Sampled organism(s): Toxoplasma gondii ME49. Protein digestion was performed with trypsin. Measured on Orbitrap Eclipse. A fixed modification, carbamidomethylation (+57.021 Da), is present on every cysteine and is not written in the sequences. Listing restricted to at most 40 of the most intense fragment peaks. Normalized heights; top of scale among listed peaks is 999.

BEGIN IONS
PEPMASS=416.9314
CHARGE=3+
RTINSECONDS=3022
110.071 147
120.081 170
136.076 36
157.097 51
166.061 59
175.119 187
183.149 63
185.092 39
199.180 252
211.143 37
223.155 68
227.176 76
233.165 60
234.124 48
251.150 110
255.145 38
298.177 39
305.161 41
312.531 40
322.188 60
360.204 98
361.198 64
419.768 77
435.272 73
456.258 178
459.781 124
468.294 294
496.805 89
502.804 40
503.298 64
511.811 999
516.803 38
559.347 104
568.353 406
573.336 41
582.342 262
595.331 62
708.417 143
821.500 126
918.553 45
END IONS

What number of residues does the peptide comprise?
It contains 11 residues.

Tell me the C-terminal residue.
Arginine, written R.

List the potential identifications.
LLSPLLRPSPR
Match confidence: 0.99

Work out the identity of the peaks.
int. SP-CO 157.097 | y1 175.119 | int. PL-CO 183.149 | int. SP 185.092 | a2 199.180 | int. PL 211.143 | b2 227.176 | y2-NH3 255.145 | int. LSP 298.177 | y8^3 312.531 | y7^2 419.768 | y4 456.258 | y8-NH3^2 459.781 | y8^2 468.294 | y9-H2O^2 502.804 | y9-NH3^2 503.298 | y9^2 511.811 | y10-H2O^2 559.347 | y10^2 568.353 | y5-NH3 595.331 | y6-NH3 708.417 | y7-NH3 821.500 | y8-NH3 918.553